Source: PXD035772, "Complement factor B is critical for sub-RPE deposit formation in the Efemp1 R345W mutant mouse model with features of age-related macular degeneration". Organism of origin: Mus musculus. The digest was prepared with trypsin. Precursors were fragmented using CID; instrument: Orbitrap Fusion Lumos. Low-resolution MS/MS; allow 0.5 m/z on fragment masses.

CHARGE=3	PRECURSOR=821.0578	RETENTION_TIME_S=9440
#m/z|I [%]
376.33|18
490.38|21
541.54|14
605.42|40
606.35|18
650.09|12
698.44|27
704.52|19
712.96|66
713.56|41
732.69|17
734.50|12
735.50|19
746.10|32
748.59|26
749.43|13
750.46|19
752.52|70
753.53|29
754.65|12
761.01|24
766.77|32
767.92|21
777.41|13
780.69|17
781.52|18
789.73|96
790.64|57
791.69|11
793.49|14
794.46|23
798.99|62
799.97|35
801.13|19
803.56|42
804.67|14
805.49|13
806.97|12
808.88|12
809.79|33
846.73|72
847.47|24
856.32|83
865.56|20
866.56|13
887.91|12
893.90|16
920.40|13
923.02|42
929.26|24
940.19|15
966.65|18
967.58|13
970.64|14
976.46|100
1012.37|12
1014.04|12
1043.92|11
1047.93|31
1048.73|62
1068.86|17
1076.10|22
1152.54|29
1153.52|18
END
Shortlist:
  [+229.1629]-DDLMDM[+15.9949]DASQQTLFDNK[+229.1629] (55%)
  [+229.1629]-DDLM[+15.9949]DMDASQQTLFDNK[+229.1629] (30%)
Organism: Mus musculus
Identified fragments (best match):
| m/z | ion |
|---|---|
| 376.33 | y1 |
| 490.38 | y2 |
| 605.42 | y3 |
| 606.35 | y3 isotope |
| 704.52 | b4 |
| 734.50 | y4-H2O |
| 748.59 | y11^2+ or b11^2+ |
| 752.52 | y4 |
| 753.53 | y4 isotope |
| 798.99 | b12^2+ |
| 846.73 | b13-H2O^2+ |
| 865.56 | y5 |
| 866.56 | y5 isotope |
| 929.26 | b14^2+ |
| 966.65 | y6 |
| 967.58 | y6 isotope |
| 1152.54 | b8 |
| 1153.52 | b8 isotope |